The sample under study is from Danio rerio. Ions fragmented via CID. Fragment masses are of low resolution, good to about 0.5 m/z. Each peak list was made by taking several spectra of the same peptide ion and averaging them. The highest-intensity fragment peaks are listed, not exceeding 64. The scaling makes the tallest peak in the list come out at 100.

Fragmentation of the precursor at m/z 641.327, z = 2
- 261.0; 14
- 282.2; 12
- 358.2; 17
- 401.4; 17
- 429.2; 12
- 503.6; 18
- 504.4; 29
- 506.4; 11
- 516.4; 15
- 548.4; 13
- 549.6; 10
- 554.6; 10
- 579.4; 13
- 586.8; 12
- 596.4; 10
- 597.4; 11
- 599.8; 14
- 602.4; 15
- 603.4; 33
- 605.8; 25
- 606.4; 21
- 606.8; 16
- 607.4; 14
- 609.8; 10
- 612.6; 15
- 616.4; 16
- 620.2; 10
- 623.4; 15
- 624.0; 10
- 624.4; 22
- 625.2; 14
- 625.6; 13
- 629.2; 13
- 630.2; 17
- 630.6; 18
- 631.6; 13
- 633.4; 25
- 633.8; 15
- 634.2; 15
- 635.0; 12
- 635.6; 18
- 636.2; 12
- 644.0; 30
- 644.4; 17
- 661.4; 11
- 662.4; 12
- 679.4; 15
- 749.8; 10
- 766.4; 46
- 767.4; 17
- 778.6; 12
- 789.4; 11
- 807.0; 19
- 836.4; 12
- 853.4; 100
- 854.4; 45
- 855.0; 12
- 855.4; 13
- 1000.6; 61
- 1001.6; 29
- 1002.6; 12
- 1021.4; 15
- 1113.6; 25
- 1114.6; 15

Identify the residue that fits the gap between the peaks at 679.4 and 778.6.
Taking the difference yields 99.2, in agreement with valine (V), residue mass 99.1.

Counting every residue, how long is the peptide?
It contains 11 residues.

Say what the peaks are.
282.2 = b3; 401.4 = a4; 429.2 = b4; 504.4 = y4; 516.4 = b5; 603.4 = y5; 661.4 = b6-H2O; 679.4 = b6; 766.4 = y6; 767.4 = y6 isotope; 778.6 = b7; 836.4 = y7-NH3; 853.4 = y7; 854.4 = y7 isotope; 1000.6 = y8; 1001.6 = y8 isotope; 1113.6 = y9; 1114.6 = y9 isotope

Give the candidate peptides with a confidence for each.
{"APLFSYVNENK": "99%"}

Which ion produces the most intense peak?
The peak at m/z 853.4 is the ion y7, which here means the last 7 residues (SYVNENK), charge 1+.

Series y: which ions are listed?
y4, y5, y6, y7, y8 and y9.

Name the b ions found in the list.
b3, b4, b5, b6 and b7.